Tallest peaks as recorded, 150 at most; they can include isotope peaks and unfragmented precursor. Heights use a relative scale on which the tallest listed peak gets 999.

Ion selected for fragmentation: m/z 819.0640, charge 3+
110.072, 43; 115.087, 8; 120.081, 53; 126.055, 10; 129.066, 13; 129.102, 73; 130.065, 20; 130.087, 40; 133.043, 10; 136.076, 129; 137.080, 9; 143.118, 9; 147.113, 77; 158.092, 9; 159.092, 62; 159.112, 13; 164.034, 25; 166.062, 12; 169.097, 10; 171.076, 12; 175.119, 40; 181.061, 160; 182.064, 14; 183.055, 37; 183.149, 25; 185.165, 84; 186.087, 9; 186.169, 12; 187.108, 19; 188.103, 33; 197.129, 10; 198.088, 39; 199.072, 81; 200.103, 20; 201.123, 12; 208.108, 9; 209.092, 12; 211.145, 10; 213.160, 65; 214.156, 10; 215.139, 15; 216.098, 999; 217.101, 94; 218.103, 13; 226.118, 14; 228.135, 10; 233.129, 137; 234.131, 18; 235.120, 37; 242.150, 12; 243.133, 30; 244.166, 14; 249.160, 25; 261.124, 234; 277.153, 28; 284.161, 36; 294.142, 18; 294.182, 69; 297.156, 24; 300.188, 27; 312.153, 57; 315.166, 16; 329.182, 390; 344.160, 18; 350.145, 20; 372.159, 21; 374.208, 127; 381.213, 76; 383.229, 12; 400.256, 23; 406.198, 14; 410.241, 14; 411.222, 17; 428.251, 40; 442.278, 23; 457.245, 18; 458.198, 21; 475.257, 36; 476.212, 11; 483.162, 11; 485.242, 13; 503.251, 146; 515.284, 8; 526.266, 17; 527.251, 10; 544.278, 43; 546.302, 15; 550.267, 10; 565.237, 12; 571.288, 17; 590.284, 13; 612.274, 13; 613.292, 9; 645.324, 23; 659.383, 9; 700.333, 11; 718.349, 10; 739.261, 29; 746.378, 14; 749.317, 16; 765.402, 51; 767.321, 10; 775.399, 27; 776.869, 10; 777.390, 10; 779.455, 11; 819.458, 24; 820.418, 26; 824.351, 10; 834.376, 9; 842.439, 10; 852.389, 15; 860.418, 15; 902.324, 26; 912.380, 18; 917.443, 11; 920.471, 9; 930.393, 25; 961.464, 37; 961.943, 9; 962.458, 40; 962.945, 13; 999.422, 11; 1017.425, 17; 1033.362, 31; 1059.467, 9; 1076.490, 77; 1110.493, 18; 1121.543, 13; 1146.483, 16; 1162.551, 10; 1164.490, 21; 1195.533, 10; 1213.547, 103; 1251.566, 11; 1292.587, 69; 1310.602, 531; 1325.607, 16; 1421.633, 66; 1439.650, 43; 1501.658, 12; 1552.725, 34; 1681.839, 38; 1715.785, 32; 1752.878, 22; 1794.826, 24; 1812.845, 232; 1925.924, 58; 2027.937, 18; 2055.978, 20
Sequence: SQLVSQPYLEPHDTNTTYSFK - near certain
Elemental formula: C110H163N27O37
Explained intensity: 75%
Cleavages seen: 19 of 20
Order taken from the database: S1-Q2
Labelled peaks:
m/z 147.113: y1
m/z 294.182: y2
m/z 381.213: y3
m/z 544.278: y4
m/z 645.324: y5
m/z 746.378: y6
m/z 860.418: y7
m/z 961.464: y8
m/z 1076.490: y9
m/z 1213.547: y10
m/z 1310.602: y11
m/z 1439.650: y12
m/z 1552.725: y13
m/z 776.869: y13^2
m/z 1715.785: y14
m/z 1812.845: y15
m/z 2027.937: y17
m/z 216.098: b2
m/z 329.182: b3
m/z 428.251: b4
m/z 515.284: b5
m/z 129.102: y1-H2O
m/z 130.087: y1-NH3
m/z 277.153: y2-NH3
m/z 526.266: y4-H2O
m/z 527.251: y4-NH3
m/z 1059.467: y9-NH3
m/z 1195.533: y10-H2O
m/z 1292.587: y11-H2O
m/z 1421.633: y12-H2O
m/z 1794.826: y15-H2O
m/z 961.943: y16-H2O^2
m/z 198.088: b2-H2O
m/z 199.072: b2-NH3
m/z 312.153: b3-NH3
m/z 410.241: b4-H2O
m/z 411.222: b4-NH3
m/z 188.103: a2
m/z 400.256: a4
m/z 159.112: int VS-CO
m/z 169.097: int VS-H2O
m/z 185.165: int LV-CO
m/z 187.108: int VS
m/z 213.160: int LV
m/z 214.156: int QL-CO
m/z 215.139: int LE-CO
m/z 226.118: int QP
m/z 233.129: int PY-CO
m/z 235.120: int PH
m/z 242.150: int QL
m/z 243.133: int LE
m/z 261.124: int PY
m/z 297.156: int VSQ-H2O
m/z 315.166: int VSQ
m/z 350.145: int PHD
m/z 374.208: int PYL
m/z 406.198: int YLE
m/z 476.212: int SQPY
m/z 503.251: int PYLE
m/z 565.237: int PHDTN
m/z 110.072: Imm-H
m/z 120.081: Imm-F
m/z 136.076: Imm-Y
m/z 137.080: Imm-Y+i
m/z 186.169: int LV-CO+i
m/z 217.101: b2+i
m/z 218.103: b2+2i
m/z 234.131: int PY-CO+i

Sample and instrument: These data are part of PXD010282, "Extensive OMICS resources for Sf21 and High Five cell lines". Species in the dataset: Spodoptera frugiperda and Trichoplusia ni. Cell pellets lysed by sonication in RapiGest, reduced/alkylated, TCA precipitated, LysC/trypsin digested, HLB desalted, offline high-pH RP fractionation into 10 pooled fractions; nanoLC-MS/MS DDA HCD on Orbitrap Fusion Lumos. Sample conditions: strain: Sf21; material: cells; extract: tryptic peptides, high pH reversed-phase prefractionated; method: MaxQuant Andromeda peak list, HCD FTMS. Protein digestion was performed with trypsin. Fragments with a clear isotope pattern were recalculated as singly charged ions.